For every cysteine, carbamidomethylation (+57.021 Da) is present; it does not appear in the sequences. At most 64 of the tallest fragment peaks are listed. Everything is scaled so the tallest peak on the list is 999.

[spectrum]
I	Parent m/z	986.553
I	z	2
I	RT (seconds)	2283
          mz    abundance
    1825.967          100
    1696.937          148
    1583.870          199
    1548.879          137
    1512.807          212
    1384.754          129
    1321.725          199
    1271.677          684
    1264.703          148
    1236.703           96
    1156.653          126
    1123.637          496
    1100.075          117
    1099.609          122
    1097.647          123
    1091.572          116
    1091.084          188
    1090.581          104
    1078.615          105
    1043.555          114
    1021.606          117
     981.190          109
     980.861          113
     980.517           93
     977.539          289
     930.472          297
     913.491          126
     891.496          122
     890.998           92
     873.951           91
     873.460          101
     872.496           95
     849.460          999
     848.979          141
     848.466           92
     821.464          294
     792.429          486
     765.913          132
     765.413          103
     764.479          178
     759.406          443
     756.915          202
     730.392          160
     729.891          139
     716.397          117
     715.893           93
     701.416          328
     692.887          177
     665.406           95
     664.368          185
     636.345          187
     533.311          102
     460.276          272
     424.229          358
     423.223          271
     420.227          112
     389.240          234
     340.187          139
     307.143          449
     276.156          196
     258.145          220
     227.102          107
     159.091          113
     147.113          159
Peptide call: VE[-18.0106]GRPGASLPPLDLQALEK (weak, 60%); or VEGRPGAS[-18.0106]LPPLDLQALEK (very weak, 10%); or other (very weak, 30%)
Neutral mass: 1971.091 Da
Fragment matches under the best match: 147.11 -> y1; 258.15 -> y2-H2O; 276.16 -> y2; 389.24 -> y3; 423.22 -> int PPLD; 424.23 -> b4; 460.28 -> y4; 636.35 -> b13 2+; 664.37 -> int PPLDLQ; 692.89 -> b14 2+; 701.42 -> y6; 756.92 -> b15 2+; 792.43 -> b16 2+; 821.46 -> a9; 848.98 -> b17 2+; 849.46 -> b9; 872.50 -> y17-H2O 2+; 913.49 -> b18 2+; 977.54 -> p-H2O 2+; 1043.56 -> b11; 1123.64 -> y10; 1156.65 -> b12; 1236.70 -> y11; 1271.68 -> b13; 1384.75 -> b14; 1512.81 -> b15; 1548.88 -> y15; 1583.87 -> b16; 1696.94 -> b17; 1825.97 -> b18

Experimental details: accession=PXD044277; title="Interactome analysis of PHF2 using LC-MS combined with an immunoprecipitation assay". Sample source (organism): Homo sapiens. Recorded for this sample: strain: HepG2; material: cells; genotype: overexpression of Flag/SBP-tagged PHF2; extract: streptavidin affinity pull-down; treatment: bait: Flag/SBP-PHF2. Proteins were cut into peptides with trypsin. How were the spectra acquired? On Q Exactive, using HCD.